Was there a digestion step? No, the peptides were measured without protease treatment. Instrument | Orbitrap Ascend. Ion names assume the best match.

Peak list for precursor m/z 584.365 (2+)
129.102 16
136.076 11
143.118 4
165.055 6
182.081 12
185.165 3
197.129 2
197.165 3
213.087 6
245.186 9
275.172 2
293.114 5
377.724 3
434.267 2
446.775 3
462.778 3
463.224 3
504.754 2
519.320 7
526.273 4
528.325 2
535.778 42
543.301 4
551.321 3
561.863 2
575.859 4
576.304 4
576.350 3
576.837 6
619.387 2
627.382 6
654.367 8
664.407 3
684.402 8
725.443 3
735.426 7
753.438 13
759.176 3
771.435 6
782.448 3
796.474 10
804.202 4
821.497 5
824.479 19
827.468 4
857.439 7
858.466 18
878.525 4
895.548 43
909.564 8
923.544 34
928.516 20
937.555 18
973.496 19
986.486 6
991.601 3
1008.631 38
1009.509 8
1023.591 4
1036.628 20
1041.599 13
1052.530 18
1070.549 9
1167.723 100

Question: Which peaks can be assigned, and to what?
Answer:
245.186	y2 +LL
526.273	b5
654.367	b6 +K
753.438	b7 +V
824.479	b8 +A
923.544	b9 +V
1036.628	b10 +L
735.426	b7-H2O
725.443	a7
895.548	a9
1008.631	a10
1167.723	parent

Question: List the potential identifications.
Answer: RPNGTKVAVLL
Confidence: confident
Apparently also in the isolation window: VPDSSGPERIL [z=2] - b2 197.129, y5 627.382, y6 684.402, y7 771.435, y8 858.466, y9 973.496, y10 1070.549